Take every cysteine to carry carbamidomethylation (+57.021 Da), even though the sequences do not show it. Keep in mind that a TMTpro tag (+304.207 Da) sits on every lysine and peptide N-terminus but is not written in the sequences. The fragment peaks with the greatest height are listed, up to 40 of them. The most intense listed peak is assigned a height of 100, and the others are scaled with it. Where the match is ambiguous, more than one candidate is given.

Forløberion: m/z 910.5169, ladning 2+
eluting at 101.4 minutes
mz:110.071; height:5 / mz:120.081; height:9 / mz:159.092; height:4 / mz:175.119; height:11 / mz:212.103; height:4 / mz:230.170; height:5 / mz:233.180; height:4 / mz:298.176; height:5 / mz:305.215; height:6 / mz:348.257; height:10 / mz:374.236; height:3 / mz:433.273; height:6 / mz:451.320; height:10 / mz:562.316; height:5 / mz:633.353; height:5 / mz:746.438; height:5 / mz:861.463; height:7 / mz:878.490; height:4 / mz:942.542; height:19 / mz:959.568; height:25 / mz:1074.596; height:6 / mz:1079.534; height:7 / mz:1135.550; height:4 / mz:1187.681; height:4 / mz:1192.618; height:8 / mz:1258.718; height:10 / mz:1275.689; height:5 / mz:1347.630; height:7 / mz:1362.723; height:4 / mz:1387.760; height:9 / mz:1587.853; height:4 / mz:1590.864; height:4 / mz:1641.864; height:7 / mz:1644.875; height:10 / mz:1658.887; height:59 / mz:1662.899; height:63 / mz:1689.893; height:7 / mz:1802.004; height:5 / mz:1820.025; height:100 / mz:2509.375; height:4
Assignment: QEAIDW(diox)LLGLAVR
Confidence: very likely
Mods: dioxidation on W6; Molecular formula: C76[13C]7H135N19[15N]2O24; Precursor mass error: +1.5 ppm; Bond coverage: 9 of 12; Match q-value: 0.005; Observed mass: 1819.019 Da; Stretches of unproven order: L8-G9, L10-V12
Peak identities:
mz:110.071; height:5; id:? / mz:120.081; height:9; id:? / mz:159.092; height:4; id:immonium W / mz:175.119; height:11; id:y1 / mz:212.103; height:4; id:? / mz:230.170; height:5; id:? / mz:233.180; height:4; id:? / mz:298.176; height:5; id:? / mz:305.215; height:6; id:tag ion / mz:348.257; height:10; id:? / mz:374.236; height:3; id:? / mz:433.273; height:6; id:b1 / mz:451.320; height:10; id:? / mz:562.316; height:5; id:b2 / mz:633.353; height:5; id:b3 / mz:746.438; height:5; id:b4 / mz:861.463; height:7; id:b5 / mz:878.490; height:4; id:? / mz:942.542; height:19; id:y8-17 / mz:959.568; height:25; id:y8 / mz:1074.596; height:6; id:y9 / mz:1079.534; height:7; id:b6 / mz:1135.550; height:4; id:? / mz:1187.681; height:4; id:y10 / mz:1192.618; height:8; id:b7 / mz:1258.718; height:10; id:y11 / mz:1275.689; height:5; id:? / mz:1347.630; height:7; id:? / mz:1362.723; height:4; id:b9 / mz:1387.760; height:9; id:y12 / mz:1587.853; height:4; id:? / mz:1590.864; height:4; id:? / mz:1641.864; height:7; id:? / mz:1644.875; height:10; id:? / mz:1658.887; height:59; id:? / mz:1662.899; height:63; id:? / mz:1689.893; height:7; id:? / mz:1802.004; height:5; id:? / mz:1820.025; height:100; id:parent / mz:2509.375; height:4; id:?

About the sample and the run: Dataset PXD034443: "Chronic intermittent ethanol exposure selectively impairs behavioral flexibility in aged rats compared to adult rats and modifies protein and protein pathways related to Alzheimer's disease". This sample is of Rattus norvegicus origin. Sample conditions: material: hippocampus; time: aged (70 weeks old at start); tmt mix: ethanol gavage and water gavage rats; fraction: 20. The peptides result from digestion with trypsin. The peptides were measured on Q Exactive HF.